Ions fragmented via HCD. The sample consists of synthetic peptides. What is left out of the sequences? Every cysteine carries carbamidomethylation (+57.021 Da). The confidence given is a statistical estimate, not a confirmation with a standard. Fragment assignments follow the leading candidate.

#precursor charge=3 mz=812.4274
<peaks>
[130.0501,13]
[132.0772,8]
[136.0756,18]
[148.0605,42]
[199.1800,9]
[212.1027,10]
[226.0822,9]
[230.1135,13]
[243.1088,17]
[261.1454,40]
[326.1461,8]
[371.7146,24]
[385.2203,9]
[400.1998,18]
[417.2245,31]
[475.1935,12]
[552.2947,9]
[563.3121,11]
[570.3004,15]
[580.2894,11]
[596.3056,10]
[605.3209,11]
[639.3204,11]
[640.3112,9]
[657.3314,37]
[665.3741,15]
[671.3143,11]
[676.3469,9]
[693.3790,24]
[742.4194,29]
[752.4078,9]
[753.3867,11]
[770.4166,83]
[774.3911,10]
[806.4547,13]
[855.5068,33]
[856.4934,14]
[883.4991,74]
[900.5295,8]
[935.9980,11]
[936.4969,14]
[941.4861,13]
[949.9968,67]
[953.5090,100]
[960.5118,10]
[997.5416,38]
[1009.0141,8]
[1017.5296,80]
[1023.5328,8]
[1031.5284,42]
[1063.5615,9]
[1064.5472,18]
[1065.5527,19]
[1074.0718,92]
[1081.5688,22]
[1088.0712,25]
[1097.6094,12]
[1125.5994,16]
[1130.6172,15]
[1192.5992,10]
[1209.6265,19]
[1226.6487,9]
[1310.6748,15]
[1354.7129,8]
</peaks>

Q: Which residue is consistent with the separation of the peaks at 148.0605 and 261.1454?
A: The residue mass of leucine or isoleucine (L/I) is 113.0841, which matches the gap of 113.0849.

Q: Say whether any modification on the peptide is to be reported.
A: Negative.

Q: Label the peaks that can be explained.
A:
| m/z | ion |
|---|---|
| 148.0605 | y1 +E |
| 261.1454 | y2 +I |
| 953.5090 | y7 |
| 1081.5688 | y8 +Q |
| 1209.6265 | y9 +Q |
| 605.3209 | y9++ |
| 1310.6748 | y10 +T |
| 385.2203 | b3 +LDR |
| 570.3004 | b5 +AN |
| 657.3314 | b6 +S |
| 770.4166 | b7 +L |
| 883.4991 | b8 +L |
| 997.5416 | b9 +N |
| 1125.5994 | b10 +Q |
| 1226.6487 | b11 +T |
| 1354.7129 | b12 +Q |
| 949.9968 | b16++ |
| 1031.5284 | b17++ +Y |
| 1088.0712 | b18++ +L |
| 130.0501 | y1-H2O |
| 1063.5615 | y8-H2O |
| 1064.5472 | y8-NH3 |
| 1192.5992 | y9-NH3 |
| 552.2947 | b5-H2O |
| 639.3204 | b6-H2O |
| 640.3112 | b6-NH3 |
| 752.4078 | b7-H2O |
| 753.3867 | b7-NH3 |
| 941.4861 | b16-NH3++ |
| 742.4194 | a7 |
| 855.5068 | a8 |
| 1097.6094 | a10 |
| 212.1027 | internal QT-H2O |
| 230.1135 | internal QT |
| 243.1088 | internal NQ |
| 417.2245 | internal PYR |
| 580.2894 | internal PYRY |
| 806.4547 | internal PYRYLI |
| 136.0756 | imm. Y |
| 1065.5527 | y8-NH3 isotope |

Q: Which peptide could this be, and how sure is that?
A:
  LDRANSLLNQTQQPYRYLIE: 99%

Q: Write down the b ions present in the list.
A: b3, b5, b6, b7, b8, b9, b10, b11, b12, b16, b17 and b18.

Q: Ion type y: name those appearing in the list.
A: y1, y2, y7, y8, y9 and y10.

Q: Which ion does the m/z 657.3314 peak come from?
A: mz=657.3314; ion=b6; description=the first 6 residues (LDRANS), charge 1+

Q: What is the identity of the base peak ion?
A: Assignment for m/z 953.5090: y7, i.e. the last 7 residues (PYRYLIE), charge 1+.